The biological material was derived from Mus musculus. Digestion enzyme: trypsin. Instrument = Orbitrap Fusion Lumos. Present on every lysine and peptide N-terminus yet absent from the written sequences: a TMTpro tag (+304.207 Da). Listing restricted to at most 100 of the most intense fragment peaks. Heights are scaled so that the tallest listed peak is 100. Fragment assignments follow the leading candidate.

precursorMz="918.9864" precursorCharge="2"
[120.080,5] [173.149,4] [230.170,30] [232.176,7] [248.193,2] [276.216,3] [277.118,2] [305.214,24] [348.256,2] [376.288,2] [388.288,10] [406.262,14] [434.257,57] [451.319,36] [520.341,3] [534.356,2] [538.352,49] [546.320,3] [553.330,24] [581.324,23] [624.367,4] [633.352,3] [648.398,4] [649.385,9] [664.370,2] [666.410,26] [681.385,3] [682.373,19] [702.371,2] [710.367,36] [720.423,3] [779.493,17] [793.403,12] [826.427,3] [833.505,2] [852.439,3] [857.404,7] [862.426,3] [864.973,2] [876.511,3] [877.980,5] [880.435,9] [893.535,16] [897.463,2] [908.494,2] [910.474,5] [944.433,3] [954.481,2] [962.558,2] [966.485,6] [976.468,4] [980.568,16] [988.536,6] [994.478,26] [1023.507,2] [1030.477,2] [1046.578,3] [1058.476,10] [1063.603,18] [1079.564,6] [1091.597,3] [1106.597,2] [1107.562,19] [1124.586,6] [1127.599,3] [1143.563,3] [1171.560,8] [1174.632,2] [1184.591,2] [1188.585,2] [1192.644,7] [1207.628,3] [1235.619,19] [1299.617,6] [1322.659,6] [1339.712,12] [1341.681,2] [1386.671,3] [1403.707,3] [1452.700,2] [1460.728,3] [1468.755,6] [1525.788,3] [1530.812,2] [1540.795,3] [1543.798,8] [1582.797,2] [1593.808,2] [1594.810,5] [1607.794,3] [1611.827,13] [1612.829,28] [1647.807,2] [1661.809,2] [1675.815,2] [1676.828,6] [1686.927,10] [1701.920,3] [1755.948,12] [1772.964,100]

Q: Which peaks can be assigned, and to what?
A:
120.080 → F immonium
277.118 → int FE
305.214 → intact tag
406.262 → a1
434.257 → b1
451.319 → y1
520.341 → y2-18
538.352 → y2
553.330 → a2
581.324 → b2
648.398 → y3-18
649.385 → y3-17
666.410 → y3
682.373 → a3
710.367 → b3
779.493 → y4
793.403 → b4-64
857.404 → b4
876.511 → y5-17
880.435 → b5-64
893.535 → y5
910.474 → parent-17^2+
944.433 → b5
962.558 → y6-18
980.568 → y6
994.478 → b6-64
1030.477 → a6
1058.476 → b6
1063.603 → y7-64
1107.562 → b7-64
1127.599 → y7
1143.563 → a7
1171.560 → b7
1192.644 → y8-64
1235.619 → b8-64
1299.617 → b8
1322.659 → b9-64
1339.712 → y9-64
1403.707 → y9

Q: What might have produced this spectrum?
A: EFEM[+15.9949]SNLQSK
ID confidence: 99%

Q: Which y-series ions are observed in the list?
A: y1, y2, y3, y4, y5, y6, y7 and y9.

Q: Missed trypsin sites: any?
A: Missed sites: 0.

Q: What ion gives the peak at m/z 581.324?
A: That peak, m/z 581.324, is b2: the first 2 residues (EF), charge 1+.